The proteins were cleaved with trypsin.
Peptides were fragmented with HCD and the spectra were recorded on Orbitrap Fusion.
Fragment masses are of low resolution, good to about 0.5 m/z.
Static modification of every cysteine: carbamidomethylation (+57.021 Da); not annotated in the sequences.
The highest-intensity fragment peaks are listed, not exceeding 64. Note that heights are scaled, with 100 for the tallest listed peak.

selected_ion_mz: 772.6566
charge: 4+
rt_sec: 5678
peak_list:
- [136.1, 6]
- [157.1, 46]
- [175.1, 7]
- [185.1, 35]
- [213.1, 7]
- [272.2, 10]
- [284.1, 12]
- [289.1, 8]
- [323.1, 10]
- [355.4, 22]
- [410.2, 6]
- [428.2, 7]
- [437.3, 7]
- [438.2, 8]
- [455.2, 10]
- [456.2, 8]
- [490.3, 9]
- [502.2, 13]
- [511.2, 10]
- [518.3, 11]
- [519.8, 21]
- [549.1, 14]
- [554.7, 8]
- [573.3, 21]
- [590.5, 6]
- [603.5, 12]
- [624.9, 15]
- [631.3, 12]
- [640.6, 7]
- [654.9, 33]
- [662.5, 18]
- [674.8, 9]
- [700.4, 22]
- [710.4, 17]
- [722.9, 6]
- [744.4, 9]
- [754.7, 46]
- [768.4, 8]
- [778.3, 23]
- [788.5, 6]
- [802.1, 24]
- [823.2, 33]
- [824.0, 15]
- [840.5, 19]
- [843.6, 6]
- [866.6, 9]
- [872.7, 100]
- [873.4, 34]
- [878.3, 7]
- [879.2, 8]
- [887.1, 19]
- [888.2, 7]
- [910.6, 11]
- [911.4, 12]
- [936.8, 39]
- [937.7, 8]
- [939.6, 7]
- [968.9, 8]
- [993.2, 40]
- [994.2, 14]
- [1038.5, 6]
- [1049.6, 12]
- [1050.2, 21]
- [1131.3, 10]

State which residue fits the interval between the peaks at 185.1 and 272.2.
Observed 87.1, residue mass 87.0, matched to serine (S).

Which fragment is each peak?
136.1 = Y immonium | 157.1 = a2 or y1-18 | 175.1 = y1 | 185.1 = b2 | 272.2 = b3 | 455.2 = b5-18 | 502.2 = y4 | 519.8 = y9^2+ | 549.1 = y15^3+ | 573.3 = y5 | 624.9 = y17^3+ | 662.5 = y12^2+ or y18^3+ | 700.4 = y19^3+ | 710.4 = y6 | 754.7 = y14^2+ or y20^3+ | 768.4 = parent-18^4+ | 778.3 = y21^3+ | 802.1 = y22^3+ | 823.2 = y15^2+ or y7 | 872.7 = y24^3+ | 887.1 = y16^2+ | 910.6 = y8 | 936.8 = y17^2+ | 939.6 = y26^3+ | 993.2 = y18^2+ | 1038.5 = y9 | 1049.6 = y19^2+ | 1131.3 = y20^2+

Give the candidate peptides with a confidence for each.
ALSSNPDAAYLLVQHAIVADQSLHAAQQR
Certainty: high

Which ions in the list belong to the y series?
y1, y4, y5, y6, y8, y9, y15, y16, y17, y18, y19, y20, y21, y22, y24 and y26.

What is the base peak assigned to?
At m/z 872.7: y24^3+, corresponding to the last 24 residues (PDAAYLLVQHAIVADQSLHAAQQR), charge 3+.